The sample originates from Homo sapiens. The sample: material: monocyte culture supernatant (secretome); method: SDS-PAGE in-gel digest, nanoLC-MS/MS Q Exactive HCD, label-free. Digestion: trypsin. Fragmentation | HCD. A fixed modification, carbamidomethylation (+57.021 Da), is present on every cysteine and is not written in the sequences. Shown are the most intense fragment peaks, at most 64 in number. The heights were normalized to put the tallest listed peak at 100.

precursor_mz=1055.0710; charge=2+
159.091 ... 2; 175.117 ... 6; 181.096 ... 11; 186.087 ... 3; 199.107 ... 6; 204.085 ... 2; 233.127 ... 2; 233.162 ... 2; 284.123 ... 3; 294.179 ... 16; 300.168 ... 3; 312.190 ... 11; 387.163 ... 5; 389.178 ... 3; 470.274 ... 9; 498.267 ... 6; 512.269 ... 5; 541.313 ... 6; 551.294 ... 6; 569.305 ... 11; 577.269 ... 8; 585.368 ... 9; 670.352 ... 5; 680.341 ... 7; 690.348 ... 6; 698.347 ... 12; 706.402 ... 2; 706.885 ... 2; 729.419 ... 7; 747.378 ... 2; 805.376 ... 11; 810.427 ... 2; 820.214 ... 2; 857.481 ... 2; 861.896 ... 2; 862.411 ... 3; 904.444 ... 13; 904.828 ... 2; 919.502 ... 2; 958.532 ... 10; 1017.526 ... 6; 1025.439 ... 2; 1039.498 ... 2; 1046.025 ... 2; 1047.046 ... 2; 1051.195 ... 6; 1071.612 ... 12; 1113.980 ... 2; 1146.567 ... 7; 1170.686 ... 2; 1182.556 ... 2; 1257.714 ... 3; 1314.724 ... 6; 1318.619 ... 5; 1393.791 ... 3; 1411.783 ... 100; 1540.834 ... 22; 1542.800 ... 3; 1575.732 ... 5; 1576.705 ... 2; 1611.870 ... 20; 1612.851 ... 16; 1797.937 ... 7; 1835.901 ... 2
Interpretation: PTLWAEPGSVITQGSPVTLR
Confidence: almost certain, 99%
PTMs: none
Chemical formula: C95H153N25O29
Mass error: +0.4 ppm
Matched intensity: 71%
Measured neutral mass: 2108.127 Da
Residues whose order the peaks leave open: P1-T2, G14-S15, P16-L19
Explained peaks: 159.091 imm(W); 175.117 y1; 181.096 b2-H2O; 186.087 int(QG); 199.107 b2; 284.123 int(EPG); 294.179 b3-H2O; 300.168 int(LW); 312.190 b3; 387.163 int(WAE); 470.274 a4; 498.267 b4; 541.313 a5; 551.294 b5-H2O; 569.305 b5; 585.368 y5; 670.352 a6; 680.341 b6-H2O; 698.347 b6; 706.402 y14++; 729.419 y7; 857.481 y8; 958.532 y9; 1071.612 y10; 1170.686 y11; 1257.714 y12; 1314.724 y13; 1393.791 y14-H2O; 1411.783 y14; 1540.834 y15; 1611.870 y16; 1797.937 y17